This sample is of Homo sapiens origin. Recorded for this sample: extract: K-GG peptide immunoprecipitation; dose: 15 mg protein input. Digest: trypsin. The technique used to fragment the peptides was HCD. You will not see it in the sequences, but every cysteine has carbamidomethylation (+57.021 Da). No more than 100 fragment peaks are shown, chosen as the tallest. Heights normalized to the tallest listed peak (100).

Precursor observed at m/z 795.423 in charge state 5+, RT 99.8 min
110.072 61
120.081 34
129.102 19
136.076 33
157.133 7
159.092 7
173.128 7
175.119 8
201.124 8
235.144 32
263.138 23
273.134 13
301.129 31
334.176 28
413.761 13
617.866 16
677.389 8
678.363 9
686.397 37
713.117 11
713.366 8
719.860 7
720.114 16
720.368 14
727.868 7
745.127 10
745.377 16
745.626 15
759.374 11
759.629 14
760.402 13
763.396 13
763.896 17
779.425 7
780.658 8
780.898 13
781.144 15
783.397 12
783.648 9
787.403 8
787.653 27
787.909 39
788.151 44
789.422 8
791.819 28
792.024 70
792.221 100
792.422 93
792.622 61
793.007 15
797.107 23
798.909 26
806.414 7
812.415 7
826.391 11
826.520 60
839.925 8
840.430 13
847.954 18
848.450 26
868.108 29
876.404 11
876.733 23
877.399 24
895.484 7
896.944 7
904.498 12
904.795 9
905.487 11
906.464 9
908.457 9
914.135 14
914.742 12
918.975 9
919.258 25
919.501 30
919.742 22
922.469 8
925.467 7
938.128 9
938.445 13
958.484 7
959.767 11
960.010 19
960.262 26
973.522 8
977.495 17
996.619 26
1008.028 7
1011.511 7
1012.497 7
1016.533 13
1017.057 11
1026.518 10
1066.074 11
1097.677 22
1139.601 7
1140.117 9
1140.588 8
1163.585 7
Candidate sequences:
1. HYGDQVDRVLGTLAAVFVSHLHADHHTGLPSILLQR (prob. 0.90)
Modifications: none
Elemental formula: C178H278N54O50
Monoisotopic mass: 3972.0871 Da
Intensity explained: 53%
Backbone bonds with an ion: 16 of 35
Protein's organism: Homo sapiens
Neutral mass: 3972.079 Da
Ions assigned:
  175.119 y1
  826.520 y7
  413.761 y7(2+)
  996.619 y9
  1097.677 y10
  617.866 y11(2+)
  686.397 y12(2+)
  779.425 y14(2+)
  847.954 y15(2+)
  904.498 y16(2+)
  1016.533 y18(2+)
  1066.074 y19(2+)
  1139.601 y20(2+)
  301.129 b2
  727.868 b13(2+)
  763.396 b14(2+)
  798.909 b15(2+)
  848.450 b16(2+)
  1140.117 b21(2+)
  760.402 b21(3+)
  868.108 b24(3+)
  677.389 y12-18(2+)
  895.484 y16-18(2+)
  1008.028 y18-17(2+)
  839.925 b16-17(2+)
  273.134 a2
  791.819 prec-18(5+)
  792.024 prec-17(5+)
  334.176 int(FVS)
  110.072 immonium H
  120.081 immonium F
  136.076 immonium Y
  763.896 b14(2+) M+1
  792.221 prec-17(5+) M+1
  792.422 prec-17(5+) M+2
  792.622 prec-17(5+) M+3
  840.430 b16-17(2+) M+1